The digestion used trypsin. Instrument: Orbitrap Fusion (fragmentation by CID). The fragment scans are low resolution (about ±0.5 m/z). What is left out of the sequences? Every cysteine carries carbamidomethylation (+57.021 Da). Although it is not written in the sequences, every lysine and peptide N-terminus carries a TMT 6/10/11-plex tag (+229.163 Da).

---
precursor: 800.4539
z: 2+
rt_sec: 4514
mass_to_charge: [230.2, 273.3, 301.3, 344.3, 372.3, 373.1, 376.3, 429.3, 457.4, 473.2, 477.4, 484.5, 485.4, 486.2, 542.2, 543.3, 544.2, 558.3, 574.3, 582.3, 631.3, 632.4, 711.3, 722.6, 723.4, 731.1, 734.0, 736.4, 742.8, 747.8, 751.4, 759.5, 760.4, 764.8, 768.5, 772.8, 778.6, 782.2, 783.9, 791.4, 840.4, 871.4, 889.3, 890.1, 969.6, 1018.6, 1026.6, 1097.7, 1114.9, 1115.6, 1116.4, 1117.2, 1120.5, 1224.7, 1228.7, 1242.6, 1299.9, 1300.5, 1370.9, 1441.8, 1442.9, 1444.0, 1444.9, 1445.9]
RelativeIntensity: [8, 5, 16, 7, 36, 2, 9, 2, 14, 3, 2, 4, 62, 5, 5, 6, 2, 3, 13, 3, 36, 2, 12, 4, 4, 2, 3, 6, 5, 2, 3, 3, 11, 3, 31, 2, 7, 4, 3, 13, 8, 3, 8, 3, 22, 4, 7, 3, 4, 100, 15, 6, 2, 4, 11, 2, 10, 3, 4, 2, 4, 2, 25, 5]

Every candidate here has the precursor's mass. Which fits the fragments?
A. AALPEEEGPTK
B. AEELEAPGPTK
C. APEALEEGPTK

A: AALPEEEGPTK. Matched b and y ion counts: 20 for A, 9 for B and 13 for C.

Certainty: 99%
Fragment annotation: 273.3 a(1)+ | 301.3 b(1)+ | 344.3 a(2)+ | 372.3 b(2)+ | 376.3 y(1)+ | 457.4 a(3)+ | 477.4 y(2)+ | 485.4 b(3)+ | 486.2 b(3)+ isotope | 558.3 y(8)++ | 574.3 y(3)+ | 582.3 b(4)+ | 631.3 y(4)+ | 632.4 y(4)+ isotope | 711.3 b(5)+ | 760.4 y(5)+ | 791.4 p-H2O++ | 840.4 b(6)+ | 969.6 b(7)+ | 1018.6 y(7)+ | 1026.6 b(8)+ | 1097.7 y(8)-H2O+ | 1115.6 y(8)+ | 1224.7 b(10)+ | 1228.7 y(9)+ | 1299.9 y(10)+